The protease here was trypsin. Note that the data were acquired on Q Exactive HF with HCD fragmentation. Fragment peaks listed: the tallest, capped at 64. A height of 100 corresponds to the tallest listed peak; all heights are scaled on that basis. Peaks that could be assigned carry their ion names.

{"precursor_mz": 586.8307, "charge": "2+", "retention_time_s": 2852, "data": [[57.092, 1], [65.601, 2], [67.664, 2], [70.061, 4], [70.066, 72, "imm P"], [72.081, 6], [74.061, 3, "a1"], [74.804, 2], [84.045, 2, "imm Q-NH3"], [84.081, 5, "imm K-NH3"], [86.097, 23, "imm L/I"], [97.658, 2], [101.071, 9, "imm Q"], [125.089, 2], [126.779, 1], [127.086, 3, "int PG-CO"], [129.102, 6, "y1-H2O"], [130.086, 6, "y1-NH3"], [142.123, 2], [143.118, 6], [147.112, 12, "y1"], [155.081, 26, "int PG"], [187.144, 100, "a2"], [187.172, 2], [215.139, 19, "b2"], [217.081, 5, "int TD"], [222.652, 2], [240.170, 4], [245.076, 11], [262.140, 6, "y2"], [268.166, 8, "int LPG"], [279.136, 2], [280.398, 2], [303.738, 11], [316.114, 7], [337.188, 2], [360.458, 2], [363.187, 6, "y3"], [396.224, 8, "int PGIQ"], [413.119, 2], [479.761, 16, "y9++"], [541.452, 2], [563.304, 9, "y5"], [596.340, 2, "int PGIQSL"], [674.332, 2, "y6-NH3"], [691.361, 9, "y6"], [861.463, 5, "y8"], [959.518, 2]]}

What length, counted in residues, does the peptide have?
The peptide is 11 residues long.

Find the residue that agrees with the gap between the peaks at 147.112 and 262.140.
Subtraction gives 115.028, which matches the residue mass of aspartate (D) (115.027).

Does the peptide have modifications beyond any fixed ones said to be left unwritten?
No, none to report.

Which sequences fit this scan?
#1 TLPGIQSLTDK, 99%

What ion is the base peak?
The ion observed at m/z 187.144 is a2. It represents the first 2 residues (TL), charge 1+, minus CO.

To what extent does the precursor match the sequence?
The calculated value is m/z 586.8297, and the resulting error is +1.7 ppm.

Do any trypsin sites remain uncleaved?
None.